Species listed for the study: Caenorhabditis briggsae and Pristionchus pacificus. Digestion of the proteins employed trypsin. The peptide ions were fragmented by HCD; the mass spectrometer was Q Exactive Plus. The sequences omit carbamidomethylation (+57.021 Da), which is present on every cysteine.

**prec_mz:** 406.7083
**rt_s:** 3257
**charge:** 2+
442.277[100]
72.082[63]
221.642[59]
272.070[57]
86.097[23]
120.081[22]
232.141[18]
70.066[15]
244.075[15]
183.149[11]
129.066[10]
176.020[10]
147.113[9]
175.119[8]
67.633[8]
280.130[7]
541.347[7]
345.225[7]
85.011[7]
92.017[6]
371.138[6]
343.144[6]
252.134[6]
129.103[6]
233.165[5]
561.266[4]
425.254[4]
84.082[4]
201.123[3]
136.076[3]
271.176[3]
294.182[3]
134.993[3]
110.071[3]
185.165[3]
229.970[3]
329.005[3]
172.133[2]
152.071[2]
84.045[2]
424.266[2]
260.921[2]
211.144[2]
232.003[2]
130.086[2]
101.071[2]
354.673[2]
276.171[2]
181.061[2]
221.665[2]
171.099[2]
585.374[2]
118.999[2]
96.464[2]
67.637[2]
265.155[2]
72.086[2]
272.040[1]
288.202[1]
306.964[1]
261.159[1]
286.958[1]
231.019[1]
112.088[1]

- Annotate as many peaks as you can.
  y1 +R = 175.119, y2 +G = 232.141, y3 +I = 345.225, y4 +P = 442.277, y4^2+ = 221.642, y5 +V = 541.347, y5^2+ = 271.176, b2 +(-17.03)-QC = 272.070, b3 +V = 371.138, y4-18 = 424.266, y4-17 = 425.254, a1 = 84.045, a2 = 244.075, a3 = 343.144, internal PI-28 = 183.149, internal PI = 211.144, imm. P = 70.066, imm. V = 72.082, imm. L/I = 86.097, imm. Q = 101.071, imm. R-17 = 112.088

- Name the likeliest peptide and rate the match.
  (-17.03)-QCVPIGR
Assignment confidence: confident

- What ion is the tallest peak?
  For m/z 442.277, the assignment is y4: the last 4 residues (PIGR), charge 1+.

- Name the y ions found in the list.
  y1, y2, y3, y4 and y5.